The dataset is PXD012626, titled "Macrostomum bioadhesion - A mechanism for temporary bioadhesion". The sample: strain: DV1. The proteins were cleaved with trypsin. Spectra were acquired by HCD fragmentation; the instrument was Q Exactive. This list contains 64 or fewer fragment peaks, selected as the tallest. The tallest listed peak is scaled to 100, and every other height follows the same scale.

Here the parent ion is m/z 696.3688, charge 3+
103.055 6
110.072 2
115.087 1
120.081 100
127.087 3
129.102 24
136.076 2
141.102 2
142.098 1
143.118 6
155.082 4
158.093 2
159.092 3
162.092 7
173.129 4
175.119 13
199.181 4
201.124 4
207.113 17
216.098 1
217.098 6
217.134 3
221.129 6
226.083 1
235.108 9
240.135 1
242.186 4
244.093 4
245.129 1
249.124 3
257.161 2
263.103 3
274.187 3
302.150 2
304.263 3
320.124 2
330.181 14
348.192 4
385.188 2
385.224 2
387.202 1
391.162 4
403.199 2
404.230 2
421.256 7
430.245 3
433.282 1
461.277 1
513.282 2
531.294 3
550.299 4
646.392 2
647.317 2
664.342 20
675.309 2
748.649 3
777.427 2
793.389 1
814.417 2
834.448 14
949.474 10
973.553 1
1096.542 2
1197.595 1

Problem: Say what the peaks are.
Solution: 120.081 is Imm-F | 664.342 is y5 | 207.113 is a2 | 834.448 is y7 | 330.181 is b3-18 | 175.119 is y1 | 949.474 is y8 | 235.108 is b2 | 421.256 is y3 | 221.129 is internal FT-28 | 217.098 is b2-18 | 550.299 is y4 | 242.186 is internal LK | 173.129 is internal SL-28 | 391.162 is internal NEF | 244.093 is internal NE | 201.124 is internal SL | 348.192 is b3 | 155.082 is internal GP | 127.087 is internal GP-28 | 263.103 is internal FD | 249.124 is internal FT | 274.187 is y2 | 217.134 is internal PF-28 | 430.245 is internal KGPF | 777.427 is y6 | 257.161 is y2-17 | 1096.542 is y9 | 647.317 is y5-17 | 158.093 is y1-17 | 302.150 is internal GPF | 403.199 is internal GPFT | 320.124 is internal FDG | 404.230 is y3-17 | 646.392 is b6 | 433.282 is a4 | 226.083 is internal NE-18 | 216.098 is internal NE-28 | 461.277 is b4 | 1197.595 is y10 | 245.129 is internal PF | 973.553 is b9-18

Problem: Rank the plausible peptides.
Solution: FSLLKGPFTFDGINEFVR
Confidence: 99%
Other contenders: none

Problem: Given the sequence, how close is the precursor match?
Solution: We calculate m/z 696.3702, so the error is -2.0 ppm.

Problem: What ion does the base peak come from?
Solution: Identity of m/z 120.081: Imm-F - the immonium ion of phenylalanine.

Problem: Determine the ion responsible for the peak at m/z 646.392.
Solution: The peak at m/z 646.392 comes from b6, that is, the first 6 residues (FSLLKG), charge 1+.